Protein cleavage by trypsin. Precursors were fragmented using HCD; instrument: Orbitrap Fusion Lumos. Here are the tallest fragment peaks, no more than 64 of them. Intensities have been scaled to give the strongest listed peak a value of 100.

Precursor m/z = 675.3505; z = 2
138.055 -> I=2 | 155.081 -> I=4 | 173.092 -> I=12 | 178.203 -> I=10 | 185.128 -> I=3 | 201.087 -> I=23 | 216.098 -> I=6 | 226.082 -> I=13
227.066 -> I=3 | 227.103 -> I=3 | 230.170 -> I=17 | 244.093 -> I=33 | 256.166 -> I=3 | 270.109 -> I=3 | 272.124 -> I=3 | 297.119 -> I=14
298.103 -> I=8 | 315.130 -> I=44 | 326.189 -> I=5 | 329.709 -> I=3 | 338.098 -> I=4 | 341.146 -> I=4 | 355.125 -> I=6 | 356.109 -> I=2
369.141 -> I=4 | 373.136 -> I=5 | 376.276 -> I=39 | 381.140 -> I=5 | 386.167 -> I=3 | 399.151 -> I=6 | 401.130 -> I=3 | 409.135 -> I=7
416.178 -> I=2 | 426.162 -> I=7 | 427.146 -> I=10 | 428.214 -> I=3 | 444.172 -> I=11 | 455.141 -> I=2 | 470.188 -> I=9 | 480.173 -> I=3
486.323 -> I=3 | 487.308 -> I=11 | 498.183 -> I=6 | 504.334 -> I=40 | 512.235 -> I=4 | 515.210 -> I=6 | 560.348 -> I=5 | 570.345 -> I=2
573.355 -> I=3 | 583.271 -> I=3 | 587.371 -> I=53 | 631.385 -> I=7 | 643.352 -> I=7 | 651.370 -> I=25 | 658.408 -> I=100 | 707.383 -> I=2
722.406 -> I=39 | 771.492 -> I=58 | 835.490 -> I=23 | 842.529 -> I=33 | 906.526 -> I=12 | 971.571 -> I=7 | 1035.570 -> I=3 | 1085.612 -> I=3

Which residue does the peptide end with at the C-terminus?
Lysine, symbol K.

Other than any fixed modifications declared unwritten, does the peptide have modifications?
Yes. To report: oxidation on M8 and a TMT 6/10/11-plex tag on K10.

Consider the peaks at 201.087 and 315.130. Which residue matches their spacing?
A gap of 114.043 fits asparagine (N), residue mass 114.043.

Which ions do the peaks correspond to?
y1 +K(+229.16) (376.28) | y2 +Q (504.33) | y3 +M(+15.99) (651.37) | y4 +A (722.41) | y5 +L (835.49) | y6 +A (906.53) | y7 +E (1035.57) | b2 +AE (201.09) | b3 +N (315.13) | b4 +E (444.17) | b5 +A (515.21) | y2-H2O (486.32) | y2-NH3 (487.31) | y3-CH4SO (587.37) | y4-CH4SO (658.41) | y5-CH4SO (771.49) | y6-CH4SO (842.53) | y7-CH4SO (971.57) | y8-CH4SO (1085.61) | b3-H2O (297.12) | b3-NH3 (298.10) | b4-H2O (426.16) | b4-NH3 (427.15) | b5-NH3 (498.18) | a2 (173.09) | a4 (416.18) | p-CH4SO++ (643.35) | int. AL (185.13) | int. EN-CO (216.10) | int. EN-H2O (226.08) | int. EN (244.09) | int. ALA (256.17) | int. ENE-H2O (355.13) | int. ENE (373.14) | int. NEAL (428.21) | intact tag (230.17)

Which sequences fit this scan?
{"AENEALAM(+15.99)QK(+229.16)": 0.99}

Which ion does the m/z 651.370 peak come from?
The peak at m/z 651.370 belongs to y3, i.e. the last 3 residues (MQK), charge 1+.

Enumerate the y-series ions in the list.
y1, y2, y3, y4, y5, y6 and y7.